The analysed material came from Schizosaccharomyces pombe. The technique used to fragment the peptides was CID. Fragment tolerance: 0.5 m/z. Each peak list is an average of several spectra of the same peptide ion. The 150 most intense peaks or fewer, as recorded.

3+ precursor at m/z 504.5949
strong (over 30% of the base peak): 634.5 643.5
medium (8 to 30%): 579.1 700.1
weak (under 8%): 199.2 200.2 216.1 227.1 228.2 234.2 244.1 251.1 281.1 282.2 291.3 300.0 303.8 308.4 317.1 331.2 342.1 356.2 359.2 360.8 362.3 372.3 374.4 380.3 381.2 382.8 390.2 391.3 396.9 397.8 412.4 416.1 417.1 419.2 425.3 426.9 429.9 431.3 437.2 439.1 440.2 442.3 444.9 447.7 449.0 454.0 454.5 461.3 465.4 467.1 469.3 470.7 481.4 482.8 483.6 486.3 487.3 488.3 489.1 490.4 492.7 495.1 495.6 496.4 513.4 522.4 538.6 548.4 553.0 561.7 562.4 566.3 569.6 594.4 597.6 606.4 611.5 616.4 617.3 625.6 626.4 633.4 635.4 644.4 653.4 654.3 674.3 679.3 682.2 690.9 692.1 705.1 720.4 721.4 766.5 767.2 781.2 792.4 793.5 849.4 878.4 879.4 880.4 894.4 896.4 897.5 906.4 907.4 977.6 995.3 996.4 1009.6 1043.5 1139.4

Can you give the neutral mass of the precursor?
(m/z − 1.00728) × 3 = 1510.763 Da.

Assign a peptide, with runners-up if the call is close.
1) LLELHGESQDVGSK (99%)

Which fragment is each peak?
y12^2 643.5 | y12-H2O^2 634.5 | y13^2 700.1 | y11^2 579.1 | a2 199.2 | y4 390.2 | y10^2 522.4 | b2 227.1 | b10^2 561.7 | y9 906.4 | y7 720.4 | y4 iso1 391.3 | y7 iso1 721.4 | y9 iso1 907.4

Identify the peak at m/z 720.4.
Ion y7 is the peak at m/z 720.4: the last 7 residues (SQDVGSK), charge 1+.

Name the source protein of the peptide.
Small ribosomal subunit protein eS1A (rps101, Q09781), residues 228 to 241.

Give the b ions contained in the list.
b2 and b10.